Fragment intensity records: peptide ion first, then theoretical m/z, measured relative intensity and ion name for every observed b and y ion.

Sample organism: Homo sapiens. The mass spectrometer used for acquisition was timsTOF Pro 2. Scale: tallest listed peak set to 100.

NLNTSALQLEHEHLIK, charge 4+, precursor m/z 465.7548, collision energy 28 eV
• 260.197 → 66 "y2",
• 342.177 → 80 "b3",
• 443.225 → 66 "b4",
• 453.246 → 78 "y7^2",
• 509.788 → 19 "y8^2",
• 510.340 → 52 "y4",
• 530.257 → 70 "b5",
• 573.817 → 87 "y9^2",
• 601.294 → 66 "b6",
• 630.359 → 40 "y10^2",
• 639.382 → 67 "y5",
• 665.878 → 100 "y11^2",
• 714.378 → 58 "b7",
• 759.917 → 64 "y13^2",
• 776.441 → 35 "y6",
• 873.481 → 47 "y15^2",
• 905.484 → 47 "y7",
• 1018.568 → 88 "y8"

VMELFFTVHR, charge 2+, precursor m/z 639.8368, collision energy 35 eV
• 360.159 → 72 "b3",
• 473.243 → 62 "b4",
• 806.431 → 100 "y6",
• 919.515 → 61 "y7",
• 967.496 → 81 "b8",
• 1048.557 → 79 "y8"

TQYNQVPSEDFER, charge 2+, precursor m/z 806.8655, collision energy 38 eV
• 393.177 → 43 "b3",
• 507.220 → 32 "b4",
• 566.257 → 32 "y4",
• 635.278 → 21 "b5",
• 695.299 → 18 "y5",
• 734.347 → 62 "b6",
• 782.332 → 25 "y6",
• 879.384 → 100 "y7",
• 978.453 → 27 "y8",
• 1106.511 → 17 "y9",
• 1383.618 → 21 "y11"

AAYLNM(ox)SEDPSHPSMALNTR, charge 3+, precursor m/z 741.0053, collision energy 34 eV
• 306.145 → 70 "b3",
• 419.229 → 100 "b4",
• 771.354 → 61 "y14^2",
• 901.893 → 57 "y16^2",
• 958.435 → 56 "y17^2",
• 1108.462 → 34 "b10"

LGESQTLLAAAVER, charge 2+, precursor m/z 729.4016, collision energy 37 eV
• 300.155 → 39 "b3",
• 304.162 → 65 "y2",
• 387.187 → 39 "b4",
• 403.230 → 31 "y3",
• 474.267 → 66 "y4",
• 515.246 → 36 "b5",
• 545.304 → 21 "y5",
• 616.294 → 33 "b6",
• 616.341 → 100 "y6",
• 729.378 → 77 "b7",
• 729.425 → 76 "y7",
• 842.462 → 30 "b8",
• 842.509 → 87 "y8",
• 913.499 → 22 "b9",
• 943.557 → 42 "y9",
• 984.536 → 15 "b10",
• 1071.616 → 14 "y10",
• 1158.648 → 10 "y11"

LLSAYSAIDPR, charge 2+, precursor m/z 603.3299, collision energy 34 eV
• 227.175 → 26 "b2",
• 272.172 → 77 "y2",
• 387.199 → 28 "y3",
• 500.283 → 22 "y4",
• 548.308 → 16 "b5",
• 571.320 → 41 "y5",
• 658.352 → 70 "y6",
• 706.377 → 32 "b7",
• 821.415 → 60 "y7",
• 892.452 → 23 "y8",
• 979.484 → 100 "y9",
• 1092.568 → 25 "y10"

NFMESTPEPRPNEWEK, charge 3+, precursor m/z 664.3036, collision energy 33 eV
• 262.119 → 47 "b2",
• 276.155 → 26 "y2",
• 393.159 → 31 "b3",
• 462.235 → 28 "y3",
• 522.202 → 31 "b4",
• 528.267 → 34 "y8^2",
• 591.277 → 28 "y4",
• 609.234 → 25 "b5",
• 641.315 → 40 "y10^2",
• 691.839 → 29 "y11^2",
• 735.355 → 35 "y12^2",
• 765.338 → 46 "b13^2",
• 799.876 → 100 "y13^2",
• 802.373 → 22 "y6",
• 865.396 → 87 "y14^2",
• 936.377 → 36 "b8",
• 1055.527 → 19 "y8",
• 1281.622 → 34 "y10"

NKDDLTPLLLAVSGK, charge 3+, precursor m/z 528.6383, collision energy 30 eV
• 358.172 → 53 "b3",
• 390.235 → 60 "y4",
• 392.695 → 100 "b7^2",
• 449.292 → 67 "y9^2",
• 461.272 → 94 "y5",
• 473.199 → 57 "b4",
• 562.322 → 56 "b10^2",
• 574.356 → 70 "y6",
• 586.283 → 83 "b5",
• 687.331 → 53 "b6",
• 687.440 → 94 "y7",
• 784.384 → 26 "b7",
• 800.524 → 83 "y8",
• 897.468 → 47 "b8",
• 897.577 → 26 "y9",
• 1010.552 → 63 "b9"

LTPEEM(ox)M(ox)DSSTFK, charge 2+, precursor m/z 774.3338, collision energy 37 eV
• 482.261 → 89 "y4",
• 570.277 → 92 "b5",
• 831.355 → 75 "y7",
• 978.391 → 100 "y8",
• 979.375 → 67 "b8"

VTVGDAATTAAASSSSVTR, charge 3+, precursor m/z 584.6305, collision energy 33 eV
• 375.235 → 29 "y3",
• 397.704 → 23 "y8^2",
• 462.267 → 21 "y4",
• 543.277 → 43 "b6",
• 549.299 → 95 "y5",
• 614.314 → 49 "b7",
• 636.331 → 39 "y6",
• 715.362 → 20 "b8",
• 723.363 → 100 "y7",
• 776.384 → 45 "y17^2",
• 794.400 → 81 "y8",
• 816.410 → 14 "b9",
• 865.437 → 35 "y9",
• 887.447 → 20 "b10",
• 936.474 → 24 "y10",
• 958.484 → 28 "b11",
• 1037.522 → 24 "y11",
• 1138.570 → 27 "y12"

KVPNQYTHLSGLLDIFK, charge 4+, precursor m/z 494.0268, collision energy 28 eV
• 294.181 → 74 "y2",
• 407.265 → 57 "y3",
• 484.751 → 57 "b8^2",
• 522.292 → 100 "y4",
• 613.320 → 89 "b11^2",
• 635.376 → 73 "y5",
• 669.862 → 61 "b12^2",
• 805.482 → 43 "y7",
• 831.436 → 57 "b7"

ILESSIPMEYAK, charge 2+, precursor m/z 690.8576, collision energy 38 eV
• 510.256 → 39 "y4",
• 641.296 → 46 "y5",
• 738.349 → 100 "y6",
• 938.465 → 45 "y8",
• 1025.497 → 65 "y9",
• 1154.540 → 28 "y10"

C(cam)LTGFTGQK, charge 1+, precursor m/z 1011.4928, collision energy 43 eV
• 275.171 → 50 "y2",
• 433.241 → 100 "y4",
• 637.330 → 54 "y6",
• 680.307 → 58 "b6",
• 738.378 → 73 "y7",
• 865.387 → 88 "b8"

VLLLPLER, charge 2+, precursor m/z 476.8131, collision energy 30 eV
• 326.244 → 15 "b3",
• 417.246 → 20 "y3",
• 514.298 → 100 "y4",
• 627.382 → 58 "y5",
• 740.466 → 58 "y6",
• 853.551 → 15 "y7"